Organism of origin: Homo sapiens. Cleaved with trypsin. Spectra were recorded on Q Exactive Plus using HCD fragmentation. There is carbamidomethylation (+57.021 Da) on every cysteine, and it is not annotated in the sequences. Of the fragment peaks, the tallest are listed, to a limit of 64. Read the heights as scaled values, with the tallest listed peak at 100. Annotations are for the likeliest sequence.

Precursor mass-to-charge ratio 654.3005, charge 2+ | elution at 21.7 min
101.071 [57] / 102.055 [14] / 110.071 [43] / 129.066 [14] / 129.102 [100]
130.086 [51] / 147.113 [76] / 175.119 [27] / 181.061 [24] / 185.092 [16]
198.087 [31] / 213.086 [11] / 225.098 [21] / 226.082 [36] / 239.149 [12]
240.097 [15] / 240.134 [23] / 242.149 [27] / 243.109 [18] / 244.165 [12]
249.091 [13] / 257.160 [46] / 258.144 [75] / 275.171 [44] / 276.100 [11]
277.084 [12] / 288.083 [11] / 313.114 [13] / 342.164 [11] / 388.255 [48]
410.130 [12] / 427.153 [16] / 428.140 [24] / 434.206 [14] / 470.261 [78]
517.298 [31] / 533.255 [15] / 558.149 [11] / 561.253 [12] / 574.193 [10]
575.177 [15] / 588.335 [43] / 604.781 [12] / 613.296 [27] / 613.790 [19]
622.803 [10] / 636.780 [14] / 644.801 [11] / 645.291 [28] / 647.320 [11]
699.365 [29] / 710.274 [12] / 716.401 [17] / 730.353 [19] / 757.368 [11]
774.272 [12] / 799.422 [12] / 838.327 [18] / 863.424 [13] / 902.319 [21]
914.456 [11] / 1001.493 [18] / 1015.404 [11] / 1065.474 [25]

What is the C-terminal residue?
Lysine, written K.

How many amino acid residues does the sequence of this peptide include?
The peptide has 11 residues.

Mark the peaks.
147.113 y(1) +K; 275.171 y(2) +Q; 388.255 y(3) +L; 517.298 y(4) +E; 588.335 y(5) +A; 716.401 y(6) +Q; 863.424 y(7) +M[Oxidation]; 243.109 b(2) +QN; 129.102 y(1)-H2O; 130.086 y(1)-NH3; 257.160 y(2)-H2O; 258.144 y(2)-NH3; 699.365 y(6)-NH3; 914.456 y(8)-CH4SO; 1001.493 y(9)-CH4SO; 225.098 b(2)-H2O; 226.082 b(2)-NH3; 313.114 b(3)-NH3; 427.153 b(4)-H2O; 428.140 b(4)-NH3; 574.193 b(5)-H2O; 575.177 b(5)-NH3; 774.272 b(7)-NH3; 1015.404 b(9)-H2O; 101.071 a(1); 645.291 precursor-H2O++; 242.149 LQ internal; 276.100 M[Oxidation]Q internal; 102.055 immonium E

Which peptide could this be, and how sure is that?
QNSDM[Oxidation]QAELQK, 99%

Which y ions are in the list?
y1, y2, y3, y4, y5, y6 and y7.

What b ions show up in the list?
b2.